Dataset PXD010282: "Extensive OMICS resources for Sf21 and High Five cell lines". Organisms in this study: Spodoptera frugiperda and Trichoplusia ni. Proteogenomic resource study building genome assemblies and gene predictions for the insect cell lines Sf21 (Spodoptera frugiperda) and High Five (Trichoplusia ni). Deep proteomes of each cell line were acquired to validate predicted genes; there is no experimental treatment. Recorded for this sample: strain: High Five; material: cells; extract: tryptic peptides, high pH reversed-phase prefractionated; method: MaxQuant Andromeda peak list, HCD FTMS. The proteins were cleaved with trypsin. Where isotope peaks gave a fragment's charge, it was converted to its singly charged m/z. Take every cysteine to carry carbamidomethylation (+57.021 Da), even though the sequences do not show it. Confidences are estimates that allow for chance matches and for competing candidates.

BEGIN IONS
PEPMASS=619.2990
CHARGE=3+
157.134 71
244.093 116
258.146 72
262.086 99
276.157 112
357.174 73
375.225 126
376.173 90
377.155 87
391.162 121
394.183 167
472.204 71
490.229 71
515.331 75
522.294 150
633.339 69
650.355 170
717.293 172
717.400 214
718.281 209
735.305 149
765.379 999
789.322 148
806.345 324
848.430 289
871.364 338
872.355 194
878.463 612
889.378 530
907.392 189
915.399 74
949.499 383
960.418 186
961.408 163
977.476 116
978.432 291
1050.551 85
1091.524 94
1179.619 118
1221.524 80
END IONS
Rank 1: QQHPEDATAIDQFVEK (almost certain, 99%)
Formula: C80H122N22O29 | Theoretical neutral mass: 1854.8748 Da | Explained intensity: 76% | Bonds covered: 10 of 15 | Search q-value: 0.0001 | From protein: Zinc finger protein ZPR1-like (LOC113507437, A0A7E5WYZ7) | Observed mass: 1854.875 Da
Matched peaks:
- 244.093: internal-DQ
- 258.146: y2-H2O
- 276.157: y2
- 375.225: y3
- 376.173: b3-H2O
- 377.155: b3-NH3
- 391.162: internal-DQF
- 394.183: b3
- 490.229: internal-DQFV
- 522.294: y4
- 650.355: y5
- 717.293: b6-H2O
- 718.281: b6-NH3
- 735.305: b6
- 765.379: y6
- 789.322: b7-NH3
- 806.345: b7
- 878.463: y7
- 889.378: b8-H2O
- 907.392: b8
- 949.499: y8
- 960.418: b9-H2O
- 961.408: b9-NH3
- 978.432: b9
- 1050.551: y9
- 1091.524: b10